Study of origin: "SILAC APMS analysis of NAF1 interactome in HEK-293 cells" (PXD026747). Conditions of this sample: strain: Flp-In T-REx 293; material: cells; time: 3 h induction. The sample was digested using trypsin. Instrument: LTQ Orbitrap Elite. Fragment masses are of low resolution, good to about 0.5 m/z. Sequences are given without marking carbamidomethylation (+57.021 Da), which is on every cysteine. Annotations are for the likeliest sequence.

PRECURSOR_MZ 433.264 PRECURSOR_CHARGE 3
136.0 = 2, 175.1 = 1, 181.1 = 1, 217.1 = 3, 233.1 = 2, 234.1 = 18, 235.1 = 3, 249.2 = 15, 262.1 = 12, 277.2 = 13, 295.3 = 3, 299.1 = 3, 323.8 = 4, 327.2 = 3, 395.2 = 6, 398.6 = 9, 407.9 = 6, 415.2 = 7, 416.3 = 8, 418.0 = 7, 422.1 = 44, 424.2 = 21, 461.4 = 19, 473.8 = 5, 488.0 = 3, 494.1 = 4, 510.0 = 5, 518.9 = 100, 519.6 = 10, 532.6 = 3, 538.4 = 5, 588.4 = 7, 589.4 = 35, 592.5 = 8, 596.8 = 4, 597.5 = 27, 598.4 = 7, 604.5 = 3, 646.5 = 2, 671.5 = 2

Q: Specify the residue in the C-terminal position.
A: Arginine, i.e. R.

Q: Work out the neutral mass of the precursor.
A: A neutral mass of 1296.770 Da follows from (m/z − 1.00728) × 3.

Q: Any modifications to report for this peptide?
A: Yes, specifically a heavy SILAC label on R5 and a heavy SILAC label on R11.

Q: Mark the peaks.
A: 181.1 y1, 646.5 y6, 323.8 y6 2+, 461.4 y8 2+, 518.9 y9 2+, 592.5 y10 2+, 262.1 b2, 234.1 a2

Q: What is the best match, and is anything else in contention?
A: NFDLR[Label:13C(6)]PGVIVR[Label:13C(6)] - 0.98

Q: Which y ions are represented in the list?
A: y1, y6, y8, y9 and y10.

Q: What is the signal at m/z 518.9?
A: m/z 518.9 is y9 2+: the last 9 residues (DLRPGVIVR), charge 2+.

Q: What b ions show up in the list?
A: b2.

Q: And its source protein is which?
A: S-adenosylmethionine synthase isoform type-1 (MAT1A, Q00266), residues 352 to 362 (not unique: other genes encoding it, 1).